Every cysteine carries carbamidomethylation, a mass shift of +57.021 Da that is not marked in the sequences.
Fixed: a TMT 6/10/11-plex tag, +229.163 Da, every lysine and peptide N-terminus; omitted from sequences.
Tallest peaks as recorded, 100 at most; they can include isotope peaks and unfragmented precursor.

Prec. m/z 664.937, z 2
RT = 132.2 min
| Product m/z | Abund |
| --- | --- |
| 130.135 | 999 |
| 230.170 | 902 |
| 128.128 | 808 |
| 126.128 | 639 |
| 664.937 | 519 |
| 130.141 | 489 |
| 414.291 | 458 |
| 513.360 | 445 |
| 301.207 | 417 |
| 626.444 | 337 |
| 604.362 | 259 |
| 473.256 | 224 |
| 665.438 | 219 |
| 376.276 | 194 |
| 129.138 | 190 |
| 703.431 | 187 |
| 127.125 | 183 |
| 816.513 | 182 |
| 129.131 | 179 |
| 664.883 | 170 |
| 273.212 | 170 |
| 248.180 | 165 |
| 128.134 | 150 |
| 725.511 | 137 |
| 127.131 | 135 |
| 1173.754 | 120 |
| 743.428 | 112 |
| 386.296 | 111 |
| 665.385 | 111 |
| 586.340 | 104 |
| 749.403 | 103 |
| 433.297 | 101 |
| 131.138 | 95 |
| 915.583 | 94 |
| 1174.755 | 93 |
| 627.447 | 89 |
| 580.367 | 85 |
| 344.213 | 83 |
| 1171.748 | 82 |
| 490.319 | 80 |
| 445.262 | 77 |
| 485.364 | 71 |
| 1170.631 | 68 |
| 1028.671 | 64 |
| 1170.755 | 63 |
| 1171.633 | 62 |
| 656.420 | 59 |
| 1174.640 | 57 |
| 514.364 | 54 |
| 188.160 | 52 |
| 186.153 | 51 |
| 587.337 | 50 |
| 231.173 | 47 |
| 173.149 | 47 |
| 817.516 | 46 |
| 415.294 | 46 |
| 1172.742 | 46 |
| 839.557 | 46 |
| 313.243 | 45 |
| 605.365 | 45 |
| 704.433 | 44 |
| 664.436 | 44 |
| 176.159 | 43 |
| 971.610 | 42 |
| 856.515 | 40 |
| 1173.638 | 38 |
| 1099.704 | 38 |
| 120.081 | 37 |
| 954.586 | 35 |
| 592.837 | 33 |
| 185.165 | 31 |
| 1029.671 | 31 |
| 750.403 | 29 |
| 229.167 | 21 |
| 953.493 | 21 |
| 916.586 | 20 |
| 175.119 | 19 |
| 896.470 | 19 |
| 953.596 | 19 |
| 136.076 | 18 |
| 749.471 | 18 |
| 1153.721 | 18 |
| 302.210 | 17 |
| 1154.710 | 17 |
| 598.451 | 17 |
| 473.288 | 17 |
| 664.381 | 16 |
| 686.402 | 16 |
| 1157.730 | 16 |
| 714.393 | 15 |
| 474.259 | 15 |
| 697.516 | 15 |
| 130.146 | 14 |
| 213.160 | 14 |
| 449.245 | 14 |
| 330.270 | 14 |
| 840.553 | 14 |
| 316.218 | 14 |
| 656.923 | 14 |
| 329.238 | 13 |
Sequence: ALVLVNNK
Estimated probability: 0.99
Could also be: none close
Chemical formula: C55[13C]8H111N13[15N]2O15
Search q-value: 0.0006
Protein's organism: Homo sapiens
Cleavage: one end was not made by the enzyme
Assignments: 376.276: y(1), 490.319: y(2), 604.362: y(3), 703.431: y(4), 816.513: y(5), 915.583: y(6), 1028.671: y(7), 301.207: b(1), 414.291: b(2), 513.360: b(3), 626.444: b(4), 725.511: b(5), 839.557: b(6), 953.596: b(7), 473.288: y(2)-17, 686.402: y(4)-17, 273.212: a(1), 386.296: a(2), 485.364: a(3), 598.451: a(4), 697.516: a(5), 656.420: parent-17^2, 664.937: parent^2, 185.165: int. LV-28, 213.160: int. LV, 230.170: whole tag, 126.128: tag reporter, 127.125: tag reporter, 127.131: tag reporter, 128.128: tag reporter, 128.134: tag reporter, 129.131: tag reporter, 129.138: tag reporter, 130.135: tag reporter, 130.141: tag reporter, 130.146: tag reporter, 131.138: tag reporter, 231.173: whole tag+i, 302.210: b(1)+i, 415.294: b(2)+i, 514.364: b(3)+i, 605.365: y(3)+i, 627.447: b(4)+i, 656.923: parent-17^2+i, 665.438: parent^2+i, 704.433: y(4)+i, 817.516: y(5)+i, 916.586: y(6)+i, 1029.671: y(7)+i

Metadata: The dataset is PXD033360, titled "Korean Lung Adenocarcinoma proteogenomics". The sample was obtained from Homo sapiens. The sample: material: lung tissue; clinical group: never-smoker lung adenocarcinoma without EGFR or ALK alteration; extract: tryptic peptides, high-pH reversed-phase fraction, global proteome; fraction: 4. The proteins had been digested by trypsin. Spectra were acquired by HCD fragmentation; the instrument was Q Exactive.